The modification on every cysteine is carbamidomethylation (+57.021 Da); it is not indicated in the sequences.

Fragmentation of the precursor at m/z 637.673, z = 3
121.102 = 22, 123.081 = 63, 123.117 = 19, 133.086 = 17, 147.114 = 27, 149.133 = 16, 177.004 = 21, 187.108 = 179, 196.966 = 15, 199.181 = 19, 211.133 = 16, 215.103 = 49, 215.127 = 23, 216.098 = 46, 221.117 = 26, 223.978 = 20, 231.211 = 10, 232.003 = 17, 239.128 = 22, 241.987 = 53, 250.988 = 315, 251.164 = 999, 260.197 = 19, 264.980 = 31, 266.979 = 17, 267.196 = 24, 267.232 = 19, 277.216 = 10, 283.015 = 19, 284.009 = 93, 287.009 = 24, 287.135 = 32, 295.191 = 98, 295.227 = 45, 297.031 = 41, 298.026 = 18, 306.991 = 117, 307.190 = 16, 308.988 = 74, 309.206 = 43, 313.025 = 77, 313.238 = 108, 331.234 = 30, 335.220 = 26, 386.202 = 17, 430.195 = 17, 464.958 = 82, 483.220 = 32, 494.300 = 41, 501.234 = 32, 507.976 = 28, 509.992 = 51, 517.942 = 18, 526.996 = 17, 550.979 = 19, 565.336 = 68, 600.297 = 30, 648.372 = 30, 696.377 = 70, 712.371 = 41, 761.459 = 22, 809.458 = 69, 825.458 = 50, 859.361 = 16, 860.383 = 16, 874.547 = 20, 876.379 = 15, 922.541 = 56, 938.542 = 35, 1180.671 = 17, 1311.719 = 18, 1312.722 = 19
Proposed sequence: DVNTAVMELLIM(ox)AYALK (leaning) or DVNTAVM(ox)ELLIMAYALK (doubtful)
Localization is not certain.
Source protein: Phosphoribosyl pyrophosphate synthase-associated protein 1 (PRPSAP1, Q14558) | Taxon: Homo sapiens | Precursor neutral mass: 1909.997 Da
Ion assignments under the best match: 147.114 (y1), 187.108 (a2), 215.103 (b2), 260.197 (y2), 331.234 (y3), 430.195 (b4), 483.220 (b5-18), 494.300 (y4), 501.234 (b5), 565.336 (y5), 600.297 (b6), 648.372 (y6-64), 712.371 (y6), 761.459 (y7-64), 825.458 (y7), 860.383 (b8), 874.547 (y8-64), 938.542 (y8), 1180.671 (y10), 1311.719 (y11), 1312.722 (y11 13C)

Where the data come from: Sample species: Homo sapiens. The proteins were cleaved with trypsin. Fragmentation type: HCD.